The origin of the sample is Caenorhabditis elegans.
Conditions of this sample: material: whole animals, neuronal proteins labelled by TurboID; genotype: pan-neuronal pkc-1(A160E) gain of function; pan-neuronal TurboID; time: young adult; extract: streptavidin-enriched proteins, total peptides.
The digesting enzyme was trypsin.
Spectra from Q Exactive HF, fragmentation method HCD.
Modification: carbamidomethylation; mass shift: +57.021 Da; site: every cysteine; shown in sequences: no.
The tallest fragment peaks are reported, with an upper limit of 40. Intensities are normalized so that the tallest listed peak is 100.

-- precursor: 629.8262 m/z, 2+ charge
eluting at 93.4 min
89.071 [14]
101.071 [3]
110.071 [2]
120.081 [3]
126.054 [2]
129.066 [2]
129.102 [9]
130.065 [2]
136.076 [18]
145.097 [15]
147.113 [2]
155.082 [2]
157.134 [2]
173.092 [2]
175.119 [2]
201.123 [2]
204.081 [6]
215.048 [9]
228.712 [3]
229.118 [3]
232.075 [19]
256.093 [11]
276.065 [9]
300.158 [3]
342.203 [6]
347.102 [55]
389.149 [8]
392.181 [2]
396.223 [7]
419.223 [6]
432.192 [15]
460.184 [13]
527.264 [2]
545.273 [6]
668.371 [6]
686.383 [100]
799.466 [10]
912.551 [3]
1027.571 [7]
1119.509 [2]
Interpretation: ACDLIPGLQGSK
Confidence: near certain
Modified residues: only the fixed ones | Theoretical neutral mass: 1257.6387 Da | Precursor mass error: -0.7 ppm | Backbone bonds with an ion: 6 of 11 | From protein: Dimethylglycine dehydrogenase, mitochondrial (CELE_Y37E3.17, A0A486WWC6) | Protein's organism: Caenorhabditis elegans | Measured neutral mass: 1257.638 Da | Order taken from the database: A1-C2, P6-L8, Q9-S11
Peak identities: y1 = 147.113; y4 = 419.223; y7 = 686.383; y8 = 799.466; y9 = 912.551; y10 = 1027.571; b2 = 232.075; b3 = 347.102; b4 = 460.184; y1-H2O = 129.102; y7-H2O = 668.371; a2 = 204.081; a4 = 432.192; internal PG = 155.082; internal DL-CO = 201.123; internal DL = 229.118; internal CD = 276.065; internal DLI = 342.203; internal CDL = 389.149; internal PGLQ = 396.223; immonium Q = 101.071